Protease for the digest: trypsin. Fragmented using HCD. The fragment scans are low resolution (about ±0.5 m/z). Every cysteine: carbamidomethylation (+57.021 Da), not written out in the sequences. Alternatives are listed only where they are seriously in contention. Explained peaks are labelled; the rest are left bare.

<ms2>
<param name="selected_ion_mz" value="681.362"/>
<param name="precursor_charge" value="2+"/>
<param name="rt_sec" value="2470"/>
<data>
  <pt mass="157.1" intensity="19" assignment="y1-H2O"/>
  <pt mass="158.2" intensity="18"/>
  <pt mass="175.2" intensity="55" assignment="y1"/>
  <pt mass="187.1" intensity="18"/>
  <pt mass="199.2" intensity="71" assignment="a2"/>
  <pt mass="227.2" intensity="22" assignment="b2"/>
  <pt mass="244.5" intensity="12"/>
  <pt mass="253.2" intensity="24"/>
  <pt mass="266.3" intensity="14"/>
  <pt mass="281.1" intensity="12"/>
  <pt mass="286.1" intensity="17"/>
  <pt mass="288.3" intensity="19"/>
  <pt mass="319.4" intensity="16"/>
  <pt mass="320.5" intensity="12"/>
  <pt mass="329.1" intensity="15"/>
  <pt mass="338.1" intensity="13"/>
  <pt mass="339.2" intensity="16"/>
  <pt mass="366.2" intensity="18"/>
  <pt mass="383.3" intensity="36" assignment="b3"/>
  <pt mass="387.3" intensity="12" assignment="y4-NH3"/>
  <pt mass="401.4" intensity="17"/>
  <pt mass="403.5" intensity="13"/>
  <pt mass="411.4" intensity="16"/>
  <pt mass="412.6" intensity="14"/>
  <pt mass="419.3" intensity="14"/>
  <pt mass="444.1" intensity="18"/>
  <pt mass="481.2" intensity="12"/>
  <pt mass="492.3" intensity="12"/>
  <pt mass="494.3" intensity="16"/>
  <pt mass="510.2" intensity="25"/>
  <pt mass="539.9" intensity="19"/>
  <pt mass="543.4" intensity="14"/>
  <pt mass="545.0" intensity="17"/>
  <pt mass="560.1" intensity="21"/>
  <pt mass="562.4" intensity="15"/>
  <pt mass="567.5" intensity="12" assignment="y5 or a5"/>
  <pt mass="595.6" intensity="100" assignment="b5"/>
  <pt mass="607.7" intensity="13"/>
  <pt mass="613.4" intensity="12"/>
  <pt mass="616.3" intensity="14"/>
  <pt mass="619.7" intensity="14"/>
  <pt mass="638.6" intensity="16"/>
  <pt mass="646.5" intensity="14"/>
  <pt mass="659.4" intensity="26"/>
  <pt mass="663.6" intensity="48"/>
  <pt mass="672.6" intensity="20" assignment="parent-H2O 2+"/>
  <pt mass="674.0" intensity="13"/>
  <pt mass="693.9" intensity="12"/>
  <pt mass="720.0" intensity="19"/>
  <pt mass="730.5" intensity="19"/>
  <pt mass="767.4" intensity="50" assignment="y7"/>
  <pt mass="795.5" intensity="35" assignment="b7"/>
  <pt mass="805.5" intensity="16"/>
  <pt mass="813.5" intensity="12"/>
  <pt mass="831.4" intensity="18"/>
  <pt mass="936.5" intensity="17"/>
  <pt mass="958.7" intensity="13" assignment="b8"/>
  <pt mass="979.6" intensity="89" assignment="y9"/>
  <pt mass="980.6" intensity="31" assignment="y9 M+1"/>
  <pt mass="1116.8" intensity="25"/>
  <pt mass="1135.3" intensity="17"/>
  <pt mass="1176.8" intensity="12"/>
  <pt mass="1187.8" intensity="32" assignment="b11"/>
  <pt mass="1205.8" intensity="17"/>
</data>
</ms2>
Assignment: LLRPDAEYTGAR (firm)
Modifications: none | Bond coverage: 6 of 11 | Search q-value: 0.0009 | Measured neutral mass: 1360.709 Da